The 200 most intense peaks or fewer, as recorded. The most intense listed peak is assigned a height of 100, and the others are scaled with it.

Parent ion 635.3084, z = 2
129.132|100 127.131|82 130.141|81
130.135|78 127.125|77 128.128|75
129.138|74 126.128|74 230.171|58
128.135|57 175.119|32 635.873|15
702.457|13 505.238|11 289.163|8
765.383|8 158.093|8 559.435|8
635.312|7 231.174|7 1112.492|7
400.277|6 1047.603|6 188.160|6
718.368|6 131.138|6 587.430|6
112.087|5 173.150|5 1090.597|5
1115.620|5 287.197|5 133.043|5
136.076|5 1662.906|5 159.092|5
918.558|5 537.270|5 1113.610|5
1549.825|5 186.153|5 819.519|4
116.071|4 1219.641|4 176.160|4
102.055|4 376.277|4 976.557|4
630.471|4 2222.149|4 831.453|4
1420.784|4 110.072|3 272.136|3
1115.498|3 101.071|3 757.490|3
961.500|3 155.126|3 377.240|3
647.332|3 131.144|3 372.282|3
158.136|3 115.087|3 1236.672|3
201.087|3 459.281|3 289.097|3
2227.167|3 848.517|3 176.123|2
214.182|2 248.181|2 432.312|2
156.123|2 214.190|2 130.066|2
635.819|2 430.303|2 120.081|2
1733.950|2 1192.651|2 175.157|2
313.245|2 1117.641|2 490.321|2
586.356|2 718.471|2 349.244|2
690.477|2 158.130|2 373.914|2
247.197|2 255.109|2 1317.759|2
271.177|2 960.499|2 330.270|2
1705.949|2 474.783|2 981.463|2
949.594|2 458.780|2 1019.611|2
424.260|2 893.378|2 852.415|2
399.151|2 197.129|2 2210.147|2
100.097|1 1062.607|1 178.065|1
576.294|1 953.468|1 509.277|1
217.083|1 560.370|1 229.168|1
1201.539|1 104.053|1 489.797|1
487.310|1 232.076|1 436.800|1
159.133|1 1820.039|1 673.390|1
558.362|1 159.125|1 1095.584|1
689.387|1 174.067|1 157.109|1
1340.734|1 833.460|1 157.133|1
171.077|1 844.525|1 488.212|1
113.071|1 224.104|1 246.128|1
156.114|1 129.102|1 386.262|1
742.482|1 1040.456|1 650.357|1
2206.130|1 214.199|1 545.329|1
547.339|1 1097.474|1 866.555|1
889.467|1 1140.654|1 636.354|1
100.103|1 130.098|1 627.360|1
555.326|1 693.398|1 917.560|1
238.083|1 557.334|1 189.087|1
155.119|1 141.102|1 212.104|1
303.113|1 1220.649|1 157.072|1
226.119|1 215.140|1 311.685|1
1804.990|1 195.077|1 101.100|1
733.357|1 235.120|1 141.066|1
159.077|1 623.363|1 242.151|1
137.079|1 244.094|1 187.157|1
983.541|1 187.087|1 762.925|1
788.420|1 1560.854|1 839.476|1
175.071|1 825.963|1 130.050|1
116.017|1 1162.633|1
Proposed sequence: [TMT6plex]-FC[Carbamidomethyl]IDSENR
Posterior probability: 0.99
Mods: a TMT 6/10/11-plex tag on the N-terminus and carbamidomethylation on C2 | Calculated mass: 1268.6022 Da | Precursor error: +0.0 ppm | Intensity explained: 72% | Protein: Serine/threonine-protein kinase 38-like (STK38L, Q9Y2H1) | Position in protein: 361-368 | Order not fixed by the main ion series: none
Fragment matches: reporter 129.132; reporter 127.131; reporter 130.141; reporter 130.135; reporter 127.125; reporter 128.128; reporter 129.138; reporter 126.128; cleaved tag 230.171; reporter 128.135; y1 175.119; y4 505.238; y2 289.163; b4 765.383; y1-NH3 158.093; precursor 2+ 635.312; cleaved tag 13C 231.174; reporter 131.138; imm R-NH3 112.087; imm C(cam) 133.043; b2 537.270; imm E 102.055; y2-NH3 272.136; b1 377.240; reporter 131.144; y1 13C 176.123; precursor 2+ 13C 635.819; imm F 120.081; a1 349.244; b6 981.463; y7 893.378; b5 852.415; a6 953.468; a2 509.277; y1-H2O 157.109; y4-NH3 488.212; b3 650.357; y6 733.357

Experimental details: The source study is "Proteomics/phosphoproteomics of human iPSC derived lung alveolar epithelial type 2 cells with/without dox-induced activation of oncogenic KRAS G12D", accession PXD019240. The sample was sourced from Homo sapiens. Sample conditions: strain: iPSC line with NKX2-1 GFP and SFTPC tdTomato reporters; material: iPSC-derived alveolar epithelial type 2 cells; genotype: doxycycline-inducible KRAS G12D in AAVS1; extract: whole proteome; tmt mix: doxycycline vs vehicle. enzyme=trypsin. The measurements were made on Q Exactive HF-X. Note that fragments of known charge are reported as if singly charged.